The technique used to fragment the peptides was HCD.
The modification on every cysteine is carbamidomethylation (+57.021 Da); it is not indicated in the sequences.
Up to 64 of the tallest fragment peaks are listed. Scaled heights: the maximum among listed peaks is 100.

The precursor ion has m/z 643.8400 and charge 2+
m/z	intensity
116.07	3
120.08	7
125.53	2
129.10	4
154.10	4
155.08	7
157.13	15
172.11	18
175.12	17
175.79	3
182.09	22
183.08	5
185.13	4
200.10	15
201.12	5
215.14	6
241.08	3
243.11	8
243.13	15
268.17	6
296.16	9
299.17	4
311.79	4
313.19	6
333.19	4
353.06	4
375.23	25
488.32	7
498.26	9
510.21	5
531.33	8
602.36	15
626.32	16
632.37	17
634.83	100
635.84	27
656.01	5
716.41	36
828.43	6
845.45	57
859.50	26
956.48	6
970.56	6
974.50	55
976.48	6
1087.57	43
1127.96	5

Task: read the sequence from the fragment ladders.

From precursor m/z 643.8400 and charge 2+, the neutral mass comes to 1285.665 Da.

For the y series, read from the C-terminus and start from water plus a proton (19.018):
y1 175.12: +156.10 = R
y3 375.23: +200.11 = tentatively L/I + S, or T + V, order unknown
y4 488.32: +113.09 = L/I
y5 602.36: +114.04 = N
y6 716.41: +114.05 = N
y7 845.45: +129.04 = E
y8 974.50: +129.05 = E
y9 1087.57: +113.07 = L/I
From the last y ion to the whole peptide (MH+): 199.10 = tentatively A + Q, order unknown

Series: b; read from: N-terminus; start: a proton (1.007):
b2 200.10: +199.09 = tentatively A + Q, order unknown
b3 313.19: +113.09 = L/I

Result: <gap 199.09>LEENNL<gap 200.11>R, incomplete where a mass is shown. Read L as L or I.

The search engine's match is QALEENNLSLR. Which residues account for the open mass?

The gap of 199.09 is QA, calculated 199.096.
The gap of 200.11 is SL, calculated 200.116.
Calculated mass 1285.663 Da; observed 1285.665 Da.

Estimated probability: 99%
Fragment matches: y1 (175.12), y3 (375.23), y4 (488.32), y5 (602.36), y6 (716.41), y7 (845.45), y8 (974.50), y9 (1087.57), b2 (200.10), b3 (313.19), y7-NH3 (828.43), y8-H2O (956.48), b2-H2O (182.09), b2-NH3 (183.08), b3-NH3 (296.16), a2 (172.11), parent-H2O^2+ (634.83), internal-AL-CO (157.13), internal-AL (185.13), internal-LS (201.12), internal-LE-CO (215.14), internal-LE (243.13)